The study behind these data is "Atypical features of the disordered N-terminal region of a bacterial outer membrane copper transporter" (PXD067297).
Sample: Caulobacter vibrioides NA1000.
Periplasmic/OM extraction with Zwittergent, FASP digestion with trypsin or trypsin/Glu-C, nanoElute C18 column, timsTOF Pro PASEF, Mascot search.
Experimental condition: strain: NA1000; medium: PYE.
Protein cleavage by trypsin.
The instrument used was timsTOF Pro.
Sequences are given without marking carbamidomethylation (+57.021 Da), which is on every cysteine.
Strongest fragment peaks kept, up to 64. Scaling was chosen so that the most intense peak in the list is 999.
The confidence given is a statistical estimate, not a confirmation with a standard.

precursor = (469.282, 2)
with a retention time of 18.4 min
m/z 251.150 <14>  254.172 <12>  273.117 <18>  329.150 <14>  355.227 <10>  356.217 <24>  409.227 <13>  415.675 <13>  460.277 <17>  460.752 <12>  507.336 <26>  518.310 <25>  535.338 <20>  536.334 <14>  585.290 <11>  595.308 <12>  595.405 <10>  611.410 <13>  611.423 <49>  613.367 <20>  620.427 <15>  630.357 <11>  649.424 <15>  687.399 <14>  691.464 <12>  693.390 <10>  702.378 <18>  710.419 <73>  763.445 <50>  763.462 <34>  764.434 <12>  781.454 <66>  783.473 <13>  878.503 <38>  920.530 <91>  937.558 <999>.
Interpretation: RAPPILDR
Match probability: 0.99
Next best: none in contention
PTMs: none | Monoisotopic mass: 936.5505 Da | Share of listed intensity explained: 73% | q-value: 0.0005 | Source protein: Ribonuclease, CafA family (CCNA_02426, A0A0H3C9R2) | Location: 267-274
Annotation: y2-NH3 at 273.117; parent-H2O 2+ at 460.277; a5 at 507.336; b5-NH3 at 518.310; b5 at 535.338; y5 at 613.367; y6-NH3 at 693.390; y6 at 710.419; b7 at 763.445; y7-NH3 at 764.434; y7 at 781.454; parent at 937.558